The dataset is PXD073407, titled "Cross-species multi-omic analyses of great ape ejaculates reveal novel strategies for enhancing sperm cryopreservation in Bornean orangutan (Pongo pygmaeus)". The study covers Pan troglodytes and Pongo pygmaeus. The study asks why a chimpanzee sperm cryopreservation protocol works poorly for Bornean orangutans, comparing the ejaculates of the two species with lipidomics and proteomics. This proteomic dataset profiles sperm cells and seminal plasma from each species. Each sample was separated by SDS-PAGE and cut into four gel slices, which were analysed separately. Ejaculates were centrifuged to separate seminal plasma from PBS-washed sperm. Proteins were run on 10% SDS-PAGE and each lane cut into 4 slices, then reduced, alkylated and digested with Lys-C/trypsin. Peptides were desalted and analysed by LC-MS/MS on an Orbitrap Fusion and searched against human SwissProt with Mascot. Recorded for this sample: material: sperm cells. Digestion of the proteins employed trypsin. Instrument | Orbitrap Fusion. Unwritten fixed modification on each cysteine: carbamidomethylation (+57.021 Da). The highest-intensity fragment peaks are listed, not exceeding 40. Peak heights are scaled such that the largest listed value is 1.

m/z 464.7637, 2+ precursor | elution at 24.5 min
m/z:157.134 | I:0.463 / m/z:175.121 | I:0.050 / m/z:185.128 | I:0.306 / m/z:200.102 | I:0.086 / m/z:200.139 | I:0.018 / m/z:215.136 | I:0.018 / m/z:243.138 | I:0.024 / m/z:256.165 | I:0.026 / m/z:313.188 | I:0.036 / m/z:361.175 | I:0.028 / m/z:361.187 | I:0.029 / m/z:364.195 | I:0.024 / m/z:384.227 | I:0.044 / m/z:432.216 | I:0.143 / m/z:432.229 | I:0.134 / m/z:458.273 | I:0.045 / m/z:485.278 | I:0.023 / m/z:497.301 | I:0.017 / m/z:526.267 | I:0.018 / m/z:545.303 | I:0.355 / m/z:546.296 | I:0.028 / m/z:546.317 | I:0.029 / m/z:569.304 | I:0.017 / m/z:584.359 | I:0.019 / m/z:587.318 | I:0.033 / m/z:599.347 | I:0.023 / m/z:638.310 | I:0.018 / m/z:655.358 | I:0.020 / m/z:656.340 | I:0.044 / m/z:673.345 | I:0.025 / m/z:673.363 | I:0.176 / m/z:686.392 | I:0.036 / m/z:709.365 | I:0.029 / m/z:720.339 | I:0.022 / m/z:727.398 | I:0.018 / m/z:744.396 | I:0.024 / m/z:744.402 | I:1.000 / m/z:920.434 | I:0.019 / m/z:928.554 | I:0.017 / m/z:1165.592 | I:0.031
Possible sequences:
1. AIAQLAADR (99%)
Modified residues: none; Elemental formula: C39H69N13O13; Theoretical neutral mass: 927.5138 Da; Precursor mass error: -1.0 ppm; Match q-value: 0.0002
Peak annotations:
a2: 157.13
y1: 175.12
b2: 185.13
internal AQ: 200.10
b3: 256.17
internal IAQ: 313.19
y3: 361.19
y7-NH3++: 364.20
b4: 384.23
y4: 432.22
b5: 497.30
y5: 545.30
y6-H2O: 655.36
y6-NH3: 656.34
y6: 673.36
y7: 744.40